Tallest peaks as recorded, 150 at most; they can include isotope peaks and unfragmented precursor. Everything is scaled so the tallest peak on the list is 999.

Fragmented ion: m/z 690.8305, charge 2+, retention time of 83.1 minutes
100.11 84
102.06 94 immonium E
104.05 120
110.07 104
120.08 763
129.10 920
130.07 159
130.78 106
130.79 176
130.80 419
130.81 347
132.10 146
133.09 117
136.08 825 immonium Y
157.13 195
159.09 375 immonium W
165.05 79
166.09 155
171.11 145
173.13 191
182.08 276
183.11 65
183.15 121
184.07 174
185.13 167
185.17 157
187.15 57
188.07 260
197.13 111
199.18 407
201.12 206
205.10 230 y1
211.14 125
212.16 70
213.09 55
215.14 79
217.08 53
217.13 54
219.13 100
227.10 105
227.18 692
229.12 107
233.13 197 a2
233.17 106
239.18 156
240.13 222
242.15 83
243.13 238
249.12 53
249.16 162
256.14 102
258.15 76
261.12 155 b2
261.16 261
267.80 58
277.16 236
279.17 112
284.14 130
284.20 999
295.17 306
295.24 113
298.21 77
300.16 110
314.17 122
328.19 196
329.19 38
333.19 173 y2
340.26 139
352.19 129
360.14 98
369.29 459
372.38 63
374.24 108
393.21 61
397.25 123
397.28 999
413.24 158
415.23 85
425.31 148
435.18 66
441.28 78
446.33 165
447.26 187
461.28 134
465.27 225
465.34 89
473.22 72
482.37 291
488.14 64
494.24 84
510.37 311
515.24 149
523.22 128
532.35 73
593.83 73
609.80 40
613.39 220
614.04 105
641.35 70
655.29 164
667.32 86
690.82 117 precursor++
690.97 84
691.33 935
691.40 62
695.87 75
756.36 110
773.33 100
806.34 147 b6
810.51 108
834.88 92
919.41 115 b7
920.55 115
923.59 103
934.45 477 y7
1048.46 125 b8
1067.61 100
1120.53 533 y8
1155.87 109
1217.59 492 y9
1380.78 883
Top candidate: YPWTEEIEKW
Estimated confidence: secure, 99%
Chemical formula: C67H89N13O19 | Monoisotopic mass: 1379.6398 Da | Precursor error: +4.8 ppm | Intensity explained: 17% | Cleavages seen: 7 of 9 | Protein match: DNA annealing helicase and endonuclease ZRANB3 (ZRANB3, Q5FWF4) | Protein positions: 92-101 | Organism: Homo sapiens | Precursor neutral mass: 1379.646 Da

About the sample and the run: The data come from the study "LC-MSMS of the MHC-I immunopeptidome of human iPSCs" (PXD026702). Taxonomy: Homo sapiens. The sample: strain: Fibro-iPSC; material: cells; treatment: interferon gamma; dose: 40 ng/mL; time: 72 hours; extract: MHC class I immunoprecipitation (W6/32). The peptides went into the measurement without being digested by a protease. Instrument for these spectra: Q Exactive HF.